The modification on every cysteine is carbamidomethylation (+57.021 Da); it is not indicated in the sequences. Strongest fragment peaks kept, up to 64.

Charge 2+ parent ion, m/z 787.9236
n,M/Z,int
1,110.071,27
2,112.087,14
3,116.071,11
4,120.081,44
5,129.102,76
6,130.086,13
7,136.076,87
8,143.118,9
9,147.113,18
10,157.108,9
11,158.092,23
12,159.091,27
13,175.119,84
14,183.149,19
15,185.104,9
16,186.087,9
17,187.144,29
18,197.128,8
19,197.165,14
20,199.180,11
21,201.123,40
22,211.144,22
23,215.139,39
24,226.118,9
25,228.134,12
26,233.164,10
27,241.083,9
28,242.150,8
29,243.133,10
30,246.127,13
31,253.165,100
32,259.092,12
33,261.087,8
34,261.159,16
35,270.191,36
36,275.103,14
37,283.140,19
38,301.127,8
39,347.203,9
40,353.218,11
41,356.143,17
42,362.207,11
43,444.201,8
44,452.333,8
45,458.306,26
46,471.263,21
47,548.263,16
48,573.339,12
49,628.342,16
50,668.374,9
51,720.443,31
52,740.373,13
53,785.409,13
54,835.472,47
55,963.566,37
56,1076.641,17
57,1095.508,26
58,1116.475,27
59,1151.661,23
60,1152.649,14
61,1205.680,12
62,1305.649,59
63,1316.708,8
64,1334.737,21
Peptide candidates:
  IRPLPEEMLSYAR, 0.90
Mass error: +2.5 ppm; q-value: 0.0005; Measured neutral mass: 1573.833 Da; Residues whose order the peaks leave open: I1-R2, P3-L4, P5-E7, M8-A12
Peak labels:
| m/z | ion |
|---|---|
| 175.119 | y1+ |
| 740.373 | y6+ |
| 1095.508 | y9+ |
| 548.263 | y9++ |
| 1305.649 | y11+ |
| 270.191 | b2+ |
| 835.472 | b7+ |
| 157.108 | y1-H2O+ |
| 158.092 | y1-NH3+ |
| 253.165 | b2-NH3+ |
| 356.143 | int(PEE) |
| 112.087 | R-NH3 immonium |
| 136.076 | Y immonium |
Apparently also in the isolation window: KIEEIKDFLLTAR (2+), giving y3+ 347.203, y6+ 720.443, y8+ 963.566, y9+ 1076.641, y10+ 1205.680, y11+ 1334.737

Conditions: The material is from Homo sapiens. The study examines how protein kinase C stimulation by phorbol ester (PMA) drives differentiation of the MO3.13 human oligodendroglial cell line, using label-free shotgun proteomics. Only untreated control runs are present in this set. The digestion used trypsin. The instrument was Q Exactive, and the fragmentation method was HCD.